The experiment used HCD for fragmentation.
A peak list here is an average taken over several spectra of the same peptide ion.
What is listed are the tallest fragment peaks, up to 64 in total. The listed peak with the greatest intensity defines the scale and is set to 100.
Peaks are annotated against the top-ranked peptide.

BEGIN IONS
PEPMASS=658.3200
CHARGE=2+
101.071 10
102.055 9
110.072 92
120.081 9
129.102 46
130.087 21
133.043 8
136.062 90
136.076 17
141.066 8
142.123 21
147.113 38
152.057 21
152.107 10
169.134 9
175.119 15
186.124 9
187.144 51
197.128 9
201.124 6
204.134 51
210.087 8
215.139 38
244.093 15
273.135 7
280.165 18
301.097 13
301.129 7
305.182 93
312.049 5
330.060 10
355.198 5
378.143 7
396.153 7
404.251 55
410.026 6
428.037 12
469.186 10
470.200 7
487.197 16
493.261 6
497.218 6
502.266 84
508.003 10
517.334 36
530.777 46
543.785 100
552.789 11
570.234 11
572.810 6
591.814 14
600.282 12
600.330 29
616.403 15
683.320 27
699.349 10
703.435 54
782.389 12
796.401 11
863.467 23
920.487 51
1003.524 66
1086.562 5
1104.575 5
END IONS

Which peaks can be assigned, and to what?
y1 at 147.113 | y2 at 204.134 | y3 at 305.182 | y4 at 404.251 | y5 at 517.334 | y6 at 616.403 | y7 at 703.435 | y8 at 863.467 | y9 at 920.487 | b2 at 215.139 | b3 at 396.153 | y1-H2O at 129.102 | y1-NH3 at 130.087 | y2-H2O at 186.124 | y10-H3PO4 at 1003.524 | y10-H3PO4^2 at 502.266 | y11-H3PO4 at 1104.575 | y11-H3PO4^2 at 552.789 | b2-H2O at 197.128 | b3-H2O at 378.143 | b4-H3PO4 at 355.198 | a2 at 187.144 | int VT at 201.124 | Imm-C(cam) at 133.043

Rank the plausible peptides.
* LTT(ph)GC(cam)SVIVTGK: confident

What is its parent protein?
Asparagine--tRNA ligase (asnS, P0A8M0), residues 68 to 79.